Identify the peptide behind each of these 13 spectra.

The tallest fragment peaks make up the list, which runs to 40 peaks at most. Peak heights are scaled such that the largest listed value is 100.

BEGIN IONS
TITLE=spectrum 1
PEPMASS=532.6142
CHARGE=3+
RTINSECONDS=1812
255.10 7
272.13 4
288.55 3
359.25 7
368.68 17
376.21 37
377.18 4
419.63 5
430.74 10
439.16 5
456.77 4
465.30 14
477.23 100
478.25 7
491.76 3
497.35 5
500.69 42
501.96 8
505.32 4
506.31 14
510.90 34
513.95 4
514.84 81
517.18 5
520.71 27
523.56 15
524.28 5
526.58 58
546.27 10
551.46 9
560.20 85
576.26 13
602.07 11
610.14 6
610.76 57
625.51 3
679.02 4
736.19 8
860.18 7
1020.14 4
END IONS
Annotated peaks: 288.55 y3++ | 368.68 y4++ | 376.21 y1 | 377.18 y1 M+1 | 430.74 b6++ | 477.23 y2 | 478.25 y2 M+1 | 510.90 b7++ | 526.58 precursor-H2O+++ | 551.46 b8-H2O++ | 560.20 b8++ | 576.26 y3 | 602.07 b9-H2O++ or b9-NH3++ | 610.76 b9++ | 736.19 y4 | 860.18 b6 | 1020.14 b7
Top hit: (+229.16)-AVENGC(+57.02)C(+57.02)VTK(+229.16) - good
Error: -0.3 ppm | Protein's organism: Mus musculus | Observed mass: 1594.821 Da

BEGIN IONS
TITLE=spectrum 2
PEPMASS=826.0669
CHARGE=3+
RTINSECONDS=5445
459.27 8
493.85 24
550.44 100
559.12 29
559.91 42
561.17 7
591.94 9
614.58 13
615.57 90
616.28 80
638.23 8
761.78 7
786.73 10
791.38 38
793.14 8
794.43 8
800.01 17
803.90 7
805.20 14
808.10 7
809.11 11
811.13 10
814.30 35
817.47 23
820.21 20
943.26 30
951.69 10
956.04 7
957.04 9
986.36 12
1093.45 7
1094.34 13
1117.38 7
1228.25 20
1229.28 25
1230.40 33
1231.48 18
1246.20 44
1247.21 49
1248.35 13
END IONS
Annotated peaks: 559.12 b8++ | 559.91 b3 | 591.94 y6 | 615.57 b9++ | 943.26 b15++ | 986.36 b7-H2O | 1093.45 b18++ | 1117.38 b8 | 1228.25 y12-H2O | 1229.28 y12-NH3 | 1230.40 b9 | 1231.48 b9 M+1 | 1246.20 y12
Top hit: (+229.16)-C(+57.02)VAPYPSLLPSQDNIDGEGNT - good
Error: -0.1 ppm | Protein's organism: Mus musculus | Observed mass: 2475.179 Da

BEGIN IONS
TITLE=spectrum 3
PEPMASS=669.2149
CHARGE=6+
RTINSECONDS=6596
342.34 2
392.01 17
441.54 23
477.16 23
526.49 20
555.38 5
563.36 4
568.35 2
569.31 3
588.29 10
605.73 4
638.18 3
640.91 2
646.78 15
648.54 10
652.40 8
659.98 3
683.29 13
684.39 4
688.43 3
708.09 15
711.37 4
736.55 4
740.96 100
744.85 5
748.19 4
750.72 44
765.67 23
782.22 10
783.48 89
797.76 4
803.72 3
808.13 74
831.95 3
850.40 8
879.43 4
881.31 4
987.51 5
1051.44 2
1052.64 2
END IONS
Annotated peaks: 392.01 b5++ | 441.54 b6++ | 526.49 b8++ | 568.35 y7++ | 569.31 b3 | 683.29 b4 | 684.39 b4 M+1 | 708.09 y16+++ | 748.19 y10++ | 750.72 y17+++ | 782.22 b5 | 783.48 y18+++ | 1051.44 b8
Top hit: (+229.16)-LPENVVAVPNLSEAVQDADLLVFVIPHQFIHK(+229.16) - good
Error: +0.3 ppm | Protein's organism: Mus musculus | Observed mass: 4009.246 Da

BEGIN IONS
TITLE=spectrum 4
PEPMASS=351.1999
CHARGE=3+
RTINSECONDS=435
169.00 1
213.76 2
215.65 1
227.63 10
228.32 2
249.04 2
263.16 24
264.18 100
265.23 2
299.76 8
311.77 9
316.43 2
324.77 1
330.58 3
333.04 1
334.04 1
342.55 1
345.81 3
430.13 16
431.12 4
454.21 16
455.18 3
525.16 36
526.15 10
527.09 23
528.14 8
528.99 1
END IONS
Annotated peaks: 227.63 b2++ | 263.16 b3++ | 264.18 y5++ | 299.76 y6++ | 311.77 b4++ | 430.13 y4 | 431.12 y4 M+1 | 454.21 b2 | 455.18 b2 M+1 | 525.16 b3 | 526.15 b3 M+1 | 527.09 y5 | 528.14 y5 M+1
Top hit: (+229.16)-SHAPPGTR - firm
Error: +0.5 ppm | Protein's organism: Mus musculus | Observed mass: 1050.578 Da

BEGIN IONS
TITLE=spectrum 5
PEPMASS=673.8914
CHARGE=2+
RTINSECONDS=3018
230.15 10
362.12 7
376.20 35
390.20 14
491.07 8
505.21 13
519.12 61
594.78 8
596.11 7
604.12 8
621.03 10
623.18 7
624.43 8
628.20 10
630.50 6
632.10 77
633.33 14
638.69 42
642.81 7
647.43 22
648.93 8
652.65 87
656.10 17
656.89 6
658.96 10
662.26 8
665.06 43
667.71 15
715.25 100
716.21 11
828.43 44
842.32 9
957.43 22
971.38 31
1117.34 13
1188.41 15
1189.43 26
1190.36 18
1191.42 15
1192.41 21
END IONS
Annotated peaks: 362.12 a1 | 376.20 y1 | 390.20 b1 | 491.07 a2 | 505.21 y2 | 519.12 b2 | 604.12 a3 | 632.10 b3 | 665.06 precursor-H2O++ | 715.25 y4 | 716.21 y4 M+1 | 828.43 y5 | 842.32 b5 | 957.43 y6 | 971.38 b6
Top hit: (+229.16)-C(+57.02)ELPLEK(+229.16) - firm
Error: +0.1 ppm | Protein's organism: Mus musculus | Observed mass: 1345.768 Da

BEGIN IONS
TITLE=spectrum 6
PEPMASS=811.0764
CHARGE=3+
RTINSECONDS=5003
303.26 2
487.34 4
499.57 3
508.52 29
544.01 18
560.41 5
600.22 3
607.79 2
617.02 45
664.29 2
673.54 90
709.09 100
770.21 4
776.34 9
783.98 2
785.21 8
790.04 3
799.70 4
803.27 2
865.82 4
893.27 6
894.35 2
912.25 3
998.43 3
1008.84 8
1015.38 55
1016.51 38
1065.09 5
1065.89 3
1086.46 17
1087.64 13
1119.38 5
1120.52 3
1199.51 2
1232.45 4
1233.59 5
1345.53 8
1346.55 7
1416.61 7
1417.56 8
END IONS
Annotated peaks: 508.52 y9++ | 544.01 y10++ | 600.22 y11++ | 607.79 b10-H2O++ | 617.02 b10++ | 664.29 b11-H2O++ | 673.54 b11++ | 709.09 b12++ | 785.21 y7-H2O | 803.27 y7 | 865.82 b15++ | 893.27 b7 | 894.35 b7 M+1 | 998.43 y9-NH3 | 1008.84 b18++ | 1015.38 y9 | 1016.51 y9 M+1 | 1065.09 b19++ | 1086.46 y10 | 1087.64 y10 M+1 | 1119.38 b9 | 1120.52 b9 M+1 | 1199.51 y11 | 1232.45 b10 | 1345.53 b11 | 1346.55 b11 M+1 | 1416.61 b12
Top hit: (+229.16)-GTDSTSDPELIAPDTSQALQR - good
Error: -0.1 ppm | Protein's organism: Mus musculus | Observed mass: 2430.207 Da

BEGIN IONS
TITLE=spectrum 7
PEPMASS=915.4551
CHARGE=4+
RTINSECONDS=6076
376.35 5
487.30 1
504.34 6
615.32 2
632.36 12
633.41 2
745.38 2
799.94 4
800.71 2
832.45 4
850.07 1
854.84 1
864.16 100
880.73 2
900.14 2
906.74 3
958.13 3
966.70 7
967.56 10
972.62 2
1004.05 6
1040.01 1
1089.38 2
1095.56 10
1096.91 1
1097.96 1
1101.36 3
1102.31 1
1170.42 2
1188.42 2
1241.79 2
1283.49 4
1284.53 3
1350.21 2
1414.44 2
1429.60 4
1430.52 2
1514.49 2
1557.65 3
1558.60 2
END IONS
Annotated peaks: 376.35 y1 | 504.34 y2 | 615.32 y3-NH3 | 632.36 y3 | 633.41 y3 M+1 | 799.94 b12++ | 832.45 y5 | 864.16 b13++ | 958.13 y15-H2O++ | 1414.44 b23++ | 1514.49 b25++
Top hit: (+229.16)-APYTLDTLHEDLQPPGTNC(+57.02)ESEESIQQK(+229.16) - good
Error: +1.1 ppm | Protein's organism: Mus musculus | Observed mass: 3657.791 Da

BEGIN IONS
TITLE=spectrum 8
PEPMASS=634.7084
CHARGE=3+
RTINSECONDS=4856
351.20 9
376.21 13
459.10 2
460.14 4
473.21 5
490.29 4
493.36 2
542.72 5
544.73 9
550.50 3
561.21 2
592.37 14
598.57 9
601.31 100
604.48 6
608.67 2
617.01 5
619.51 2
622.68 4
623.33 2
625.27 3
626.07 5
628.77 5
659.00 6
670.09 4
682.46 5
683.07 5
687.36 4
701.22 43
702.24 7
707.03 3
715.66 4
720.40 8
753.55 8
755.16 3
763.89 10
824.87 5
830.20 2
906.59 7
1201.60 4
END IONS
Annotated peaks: 351.20 y4++ | 376.21 y1 | 490.29 b2 | 493.36 y7++ | 544.73 b9++ | 592.37 b10-H2O++ | 601.31 b10++ | 604.48 y3 | 628.77 precursor-H2O+++ | 701.22 y4 | 702.24 y4 M+1 | 707.03 y12++ | 763.89 b13++ | 1201.60 b10
Top hit: (+229.16)-YPGAVLSGNLPDLK(+229.16) - firm
Error: +0.3 ppm | Protein's organism: Mus musculus | Observed mass: 1901.103 Da

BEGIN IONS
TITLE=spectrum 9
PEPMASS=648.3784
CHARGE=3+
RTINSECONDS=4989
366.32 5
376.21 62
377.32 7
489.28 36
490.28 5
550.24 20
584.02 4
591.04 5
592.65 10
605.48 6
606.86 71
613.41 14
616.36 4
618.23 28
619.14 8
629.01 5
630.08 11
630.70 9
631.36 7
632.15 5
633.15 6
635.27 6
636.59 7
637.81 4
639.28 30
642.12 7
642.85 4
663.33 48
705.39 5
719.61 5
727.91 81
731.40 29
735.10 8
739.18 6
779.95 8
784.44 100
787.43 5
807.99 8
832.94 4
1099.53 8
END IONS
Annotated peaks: 366.32 y4++ | 376.21 y1 | 377.32 y1 M+1 | 489.28 y2 | 490.28 y2 M+1 | 550.24 b9++ | 592.65 y8-H2O++ or y8-NH3++ | 606.86 b10++ | 618.23 y3 | 619.14 y3 M+1 | 630.08 y9++ | 663.33 b11++ | 727.91 b12++ | 731.40 y4 | 784.44 b13++ | 1099.53 b9
Top hit: (+229.16)-ILDGGGQNDILEIK(+229.16) - good
Error: -0.4 ppm | Protein's organism: Mus musculus | Observed mass: 1942.113 Da

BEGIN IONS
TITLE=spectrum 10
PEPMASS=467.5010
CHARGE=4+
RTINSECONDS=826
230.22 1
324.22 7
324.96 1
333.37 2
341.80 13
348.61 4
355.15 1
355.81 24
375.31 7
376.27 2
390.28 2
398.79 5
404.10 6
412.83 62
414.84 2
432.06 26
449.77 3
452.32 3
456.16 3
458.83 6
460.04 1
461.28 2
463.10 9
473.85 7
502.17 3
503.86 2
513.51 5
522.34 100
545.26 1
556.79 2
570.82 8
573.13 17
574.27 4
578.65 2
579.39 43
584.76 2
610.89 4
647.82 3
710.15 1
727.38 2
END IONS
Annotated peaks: 324.22 y3++ | 355.81 b5++ | 412.83 b6++ | 463.10 precursor-H2O++++ | 473.85 y6++ | 502.17 b3 | 522.34 y7++ | 573.13 b4 | 574.27 b4 M+1 | 579.39 y8++ | 610.89 b10++ | 647.82 y9++
Top hit: (+229.16)-ASNAHNPPSDRDK(+229.16) - firm
Error: -0.0 ppm | Protein's organism: Mus musculus | Observed mass: 1865.975 Da

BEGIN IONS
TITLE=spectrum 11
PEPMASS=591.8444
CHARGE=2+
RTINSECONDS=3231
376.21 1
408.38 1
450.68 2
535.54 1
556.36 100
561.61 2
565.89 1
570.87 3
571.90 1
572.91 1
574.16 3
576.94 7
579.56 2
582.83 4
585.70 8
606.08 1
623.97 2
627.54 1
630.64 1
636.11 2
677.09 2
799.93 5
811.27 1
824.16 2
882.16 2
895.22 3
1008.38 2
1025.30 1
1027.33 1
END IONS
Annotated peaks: 576.94 y5 | 582.83 precursor-H2O++ | 677.09 b5 | 895.22 b7
Top hit: (+229.16)-AAAYAFAIR - good
Error: -1.5 ppm | Protein's organism: Mus musculus | Observed mass: 1181.674 Da

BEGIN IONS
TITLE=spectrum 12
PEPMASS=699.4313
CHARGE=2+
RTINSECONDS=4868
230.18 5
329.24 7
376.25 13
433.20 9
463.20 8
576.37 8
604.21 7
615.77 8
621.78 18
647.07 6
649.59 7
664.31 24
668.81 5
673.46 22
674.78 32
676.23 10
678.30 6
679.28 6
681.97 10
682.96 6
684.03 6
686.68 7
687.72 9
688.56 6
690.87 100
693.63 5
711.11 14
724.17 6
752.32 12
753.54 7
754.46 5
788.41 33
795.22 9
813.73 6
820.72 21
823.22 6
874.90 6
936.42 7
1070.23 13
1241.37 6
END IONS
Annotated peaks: 329.24 b1 | 376.25 y1 | 463.20 y2 | 576.37 y3 or a3 | 604.21 b3 | 690.87 precursor-H2O++
Top hit: (+229.16)-VFQAFLSK(+229.16) - good
Error: -0.3 ppm | Protein's organism: Mus musculus | Observed mass: 1396.848 Da

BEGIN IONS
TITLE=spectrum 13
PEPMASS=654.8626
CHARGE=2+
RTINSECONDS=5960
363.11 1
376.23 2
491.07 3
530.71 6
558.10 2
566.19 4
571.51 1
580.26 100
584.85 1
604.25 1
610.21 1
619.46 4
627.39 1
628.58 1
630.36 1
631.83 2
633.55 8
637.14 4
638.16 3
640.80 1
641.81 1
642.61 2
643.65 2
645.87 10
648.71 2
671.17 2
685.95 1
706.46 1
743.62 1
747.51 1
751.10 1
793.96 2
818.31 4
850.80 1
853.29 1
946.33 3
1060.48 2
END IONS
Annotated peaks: 491.07 y4 | 645.87 precursor-H2O++ | 671.17 b4 | 818.31 b5 | 946.33 b6 | 1060.48 b7
Top hit: (+229.16)-SLQLFQNVM - good
Error: -0.3 ppm | Protein's organism: Mus musculus | Observed mass: 1307.711 Da

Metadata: Origin (species): Mus musculus. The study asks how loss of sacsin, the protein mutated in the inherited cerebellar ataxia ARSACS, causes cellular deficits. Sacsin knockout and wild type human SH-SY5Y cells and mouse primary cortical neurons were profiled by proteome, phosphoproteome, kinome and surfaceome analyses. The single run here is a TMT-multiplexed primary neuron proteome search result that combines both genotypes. The peptides result from digestion with trypsin. Fragmentation: CID. Fragment tolerance: 0.5 m/z.